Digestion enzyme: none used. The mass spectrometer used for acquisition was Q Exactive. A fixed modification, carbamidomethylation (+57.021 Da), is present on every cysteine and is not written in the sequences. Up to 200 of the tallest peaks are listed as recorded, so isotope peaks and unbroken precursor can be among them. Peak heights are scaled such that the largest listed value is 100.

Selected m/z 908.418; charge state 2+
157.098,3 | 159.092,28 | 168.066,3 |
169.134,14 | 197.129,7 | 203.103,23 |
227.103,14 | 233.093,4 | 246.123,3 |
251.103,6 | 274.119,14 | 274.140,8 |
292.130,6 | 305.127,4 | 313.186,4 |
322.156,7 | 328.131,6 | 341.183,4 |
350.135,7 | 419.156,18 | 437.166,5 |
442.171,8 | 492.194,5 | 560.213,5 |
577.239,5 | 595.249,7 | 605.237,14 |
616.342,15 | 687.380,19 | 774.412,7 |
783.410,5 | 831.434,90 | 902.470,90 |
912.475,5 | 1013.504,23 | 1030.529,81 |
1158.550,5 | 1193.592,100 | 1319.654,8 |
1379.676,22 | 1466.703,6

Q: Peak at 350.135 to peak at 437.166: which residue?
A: The observed gap, 87.031, agrees with the residue mass of serine (S), 87.032.

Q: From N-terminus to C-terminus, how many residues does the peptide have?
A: The peptide is 17 residues long.

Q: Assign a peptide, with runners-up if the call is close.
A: ADYSWYQAGSARSGPVT [almost certain, 98%]

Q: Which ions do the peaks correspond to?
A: 1193.592 y12, 902.470 y10, 831.434 y9, 1030.529 y11, 159.092 immonium W, 1013.504 y11-NH3, 1379.676 y13, 687.380 y7, 419.156 b4-H2O, 616.342 y6, 274.119 int. SW, 169.134 int. PV-CO, 605.237 b5-H2O, 350.135 b3, 197.129 int. PV, 774.412 y8, 1466.703 y14, 292.130 int. YQ, 251.103 int. YS, 437.166 b4, 341.183 int. SGPV, 233.093 int. YS-H2O, 246.123 int. SW-CO